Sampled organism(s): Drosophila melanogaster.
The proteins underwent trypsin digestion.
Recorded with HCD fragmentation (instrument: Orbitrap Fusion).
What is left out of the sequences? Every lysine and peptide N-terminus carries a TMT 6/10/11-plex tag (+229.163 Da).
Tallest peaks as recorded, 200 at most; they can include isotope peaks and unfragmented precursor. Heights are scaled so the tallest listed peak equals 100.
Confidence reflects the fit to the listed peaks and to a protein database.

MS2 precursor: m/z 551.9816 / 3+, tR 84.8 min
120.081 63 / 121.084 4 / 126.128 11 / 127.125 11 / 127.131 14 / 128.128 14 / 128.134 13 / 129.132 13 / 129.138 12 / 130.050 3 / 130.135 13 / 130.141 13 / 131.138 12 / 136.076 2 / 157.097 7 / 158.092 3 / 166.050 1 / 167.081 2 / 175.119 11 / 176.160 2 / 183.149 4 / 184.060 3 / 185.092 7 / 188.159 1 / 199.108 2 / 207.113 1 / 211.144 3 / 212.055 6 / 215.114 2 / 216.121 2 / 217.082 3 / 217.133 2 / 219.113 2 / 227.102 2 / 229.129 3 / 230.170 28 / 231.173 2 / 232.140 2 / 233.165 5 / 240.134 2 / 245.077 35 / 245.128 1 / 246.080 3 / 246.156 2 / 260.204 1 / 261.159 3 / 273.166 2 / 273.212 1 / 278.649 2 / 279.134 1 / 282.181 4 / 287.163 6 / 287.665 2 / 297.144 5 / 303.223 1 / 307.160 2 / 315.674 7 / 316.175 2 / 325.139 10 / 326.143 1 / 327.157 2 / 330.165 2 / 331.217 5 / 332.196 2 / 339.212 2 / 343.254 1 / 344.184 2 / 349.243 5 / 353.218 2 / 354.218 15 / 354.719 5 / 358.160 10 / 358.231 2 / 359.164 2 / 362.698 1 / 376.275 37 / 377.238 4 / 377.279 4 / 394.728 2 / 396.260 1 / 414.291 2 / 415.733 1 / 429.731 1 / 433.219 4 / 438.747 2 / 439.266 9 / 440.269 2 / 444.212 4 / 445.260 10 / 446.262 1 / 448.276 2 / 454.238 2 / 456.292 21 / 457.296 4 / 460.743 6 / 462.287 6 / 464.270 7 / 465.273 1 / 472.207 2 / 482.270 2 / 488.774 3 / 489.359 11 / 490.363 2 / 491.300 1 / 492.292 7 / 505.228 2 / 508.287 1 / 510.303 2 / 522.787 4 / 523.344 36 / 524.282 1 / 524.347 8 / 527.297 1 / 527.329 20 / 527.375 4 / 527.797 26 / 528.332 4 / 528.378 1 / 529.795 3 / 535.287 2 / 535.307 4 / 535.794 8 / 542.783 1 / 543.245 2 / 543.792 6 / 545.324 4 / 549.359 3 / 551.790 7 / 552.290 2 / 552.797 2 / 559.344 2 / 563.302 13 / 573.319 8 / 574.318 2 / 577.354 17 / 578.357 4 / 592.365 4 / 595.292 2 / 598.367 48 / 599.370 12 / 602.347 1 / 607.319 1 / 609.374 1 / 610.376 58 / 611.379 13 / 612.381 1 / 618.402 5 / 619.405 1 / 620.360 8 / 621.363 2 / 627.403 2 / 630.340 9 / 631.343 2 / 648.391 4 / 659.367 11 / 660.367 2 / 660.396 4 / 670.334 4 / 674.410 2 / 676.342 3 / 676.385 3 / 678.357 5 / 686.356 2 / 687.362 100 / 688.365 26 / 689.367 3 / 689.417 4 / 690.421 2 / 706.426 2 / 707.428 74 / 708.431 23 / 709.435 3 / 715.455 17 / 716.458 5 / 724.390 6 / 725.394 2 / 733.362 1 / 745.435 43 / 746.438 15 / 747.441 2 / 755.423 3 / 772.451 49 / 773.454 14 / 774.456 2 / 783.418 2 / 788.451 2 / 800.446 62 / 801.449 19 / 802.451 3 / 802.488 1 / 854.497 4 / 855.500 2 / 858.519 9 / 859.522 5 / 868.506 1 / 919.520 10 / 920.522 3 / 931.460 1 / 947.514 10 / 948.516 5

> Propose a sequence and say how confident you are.
TNQGGLFPSFK
ID confidence: 0.99
Lower-ranked matches: n/a

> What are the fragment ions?
b5 687.362
y4 707.428
immonium F 120.081
b6 800.446
y3 610.376
a6 772.451
y1 376.275
y2 523.344
whole tag 230.170
b5 M+1 688.365
y4 M+1 708.431
b6 M+1 801.449
y4 2+ 354.218
reporter ion 127.131
a6 M+1 773.454
reporter ion 128.128
y3 M+1 611.379
reporter ion 129.132
reporter ion 128.134
reporter ion 130.135
reporter ion 130.141
reporter ion 129.138
reporter ion 131.138
reporter ion 127.125
reporter ion 126.128
a5 659.367
b2 445.260
b7 947.514
a7 919.520
b4 630.340
b3 573.319
y2 M+1 524.347
PS-CO internal 157.097
PS internal 185.092
b1 331.217
b7 M+1 948.516
LF-CO internal 233.165
y4 2+ M+1 354.719
y3-H2O 592.365
y1 M+1 377.279
y4-H2O 689.417
immonium F M+1 121.084
y5 854.497
a3 545.324
b5-NH3 670.334
b5 M+2 689.367
a7 M+1 920.522
y4 M+2 709.435
LF internal 261.159
b6 M+2 802.451
b4 M+1 631.343
PS-H2O internal 167.081
a6 M+2 774.456
b6-NH3 783.418
a5 M+1 660.367
whole tag M+1 231.173
FP-CO internal 217.133
b3 M+1 574.318
y5 M+1 855.500
y4-H2O M+1 690.421
a4 602.347
y3 M+2 612.381
b2 M+1 446.262
FP internal 245.128
a1 303.223